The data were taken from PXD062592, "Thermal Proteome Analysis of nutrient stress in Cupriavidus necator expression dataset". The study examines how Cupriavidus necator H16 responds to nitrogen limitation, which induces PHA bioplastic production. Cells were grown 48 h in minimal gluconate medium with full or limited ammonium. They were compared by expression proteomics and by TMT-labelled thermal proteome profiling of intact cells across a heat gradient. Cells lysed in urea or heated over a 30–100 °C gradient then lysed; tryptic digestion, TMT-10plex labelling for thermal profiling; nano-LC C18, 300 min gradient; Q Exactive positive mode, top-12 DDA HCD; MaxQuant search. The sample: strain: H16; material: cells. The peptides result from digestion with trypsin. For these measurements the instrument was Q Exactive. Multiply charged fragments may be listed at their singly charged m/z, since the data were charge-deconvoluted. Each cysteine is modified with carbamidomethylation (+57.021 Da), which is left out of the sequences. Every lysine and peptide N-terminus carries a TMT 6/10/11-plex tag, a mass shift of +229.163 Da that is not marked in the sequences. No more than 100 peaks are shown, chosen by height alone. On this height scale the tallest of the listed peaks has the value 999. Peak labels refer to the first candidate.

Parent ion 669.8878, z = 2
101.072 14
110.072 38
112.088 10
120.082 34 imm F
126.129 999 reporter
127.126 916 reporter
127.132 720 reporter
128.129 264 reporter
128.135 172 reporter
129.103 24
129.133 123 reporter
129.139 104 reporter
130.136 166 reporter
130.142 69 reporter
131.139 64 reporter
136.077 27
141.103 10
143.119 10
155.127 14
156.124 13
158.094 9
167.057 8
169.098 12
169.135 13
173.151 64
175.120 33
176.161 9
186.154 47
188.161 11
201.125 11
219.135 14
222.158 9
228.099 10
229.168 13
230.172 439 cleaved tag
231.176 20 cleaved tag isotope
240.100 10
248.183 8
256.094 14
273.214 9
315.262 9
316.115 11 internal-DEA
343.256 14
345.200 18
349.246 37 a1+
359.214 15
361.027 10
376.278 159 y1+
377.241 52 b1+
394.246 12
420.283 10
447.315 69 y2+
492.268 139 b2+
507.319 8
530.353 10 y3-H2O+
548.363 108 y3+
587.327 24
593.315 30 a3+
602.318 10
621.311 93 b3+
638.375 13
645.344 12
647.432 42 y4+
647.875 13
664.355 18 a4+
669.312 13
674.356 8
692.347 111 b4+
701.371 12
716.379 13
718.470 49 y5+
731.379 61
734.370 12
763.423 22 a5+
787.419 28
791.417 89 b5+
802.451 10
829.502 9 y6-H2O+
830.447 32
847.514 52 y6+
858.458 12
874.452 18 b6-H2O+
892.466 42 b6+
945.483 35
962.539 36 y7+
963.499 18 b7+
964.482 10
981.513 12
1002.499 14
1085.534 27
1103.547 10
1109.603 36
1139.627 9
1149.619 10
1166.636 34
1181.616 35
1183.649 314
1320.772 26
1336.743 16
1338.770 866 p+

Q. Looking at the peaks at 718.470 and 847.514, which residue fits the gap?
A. The peaks are 129.044 apart, matching glutamate (E) with residue mass 129.043.

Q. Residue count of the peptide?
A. Residues: 8.

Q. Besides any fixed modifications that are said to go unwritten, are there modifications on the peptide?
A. Nope.

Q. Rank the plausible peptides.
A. FDEAVTAK (0.99)

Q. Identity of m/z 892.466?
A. Peak m/z 892.466 -> b6+: the first 6 residues (FDEAVT), charge 1+.

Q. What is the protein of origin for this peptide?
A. Pyridoxine/pyridoxamine 5'-phosphate oxidase (pdxH, Q0K7Z0), residues 33 to 40.

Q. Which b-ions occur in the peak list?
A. b1, b2, b3, b4, b5, b6 and b7.

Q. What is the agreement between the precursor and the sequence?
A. Using the theoretical m/z of 669.8871, one obtains an error of +1.0 ppm.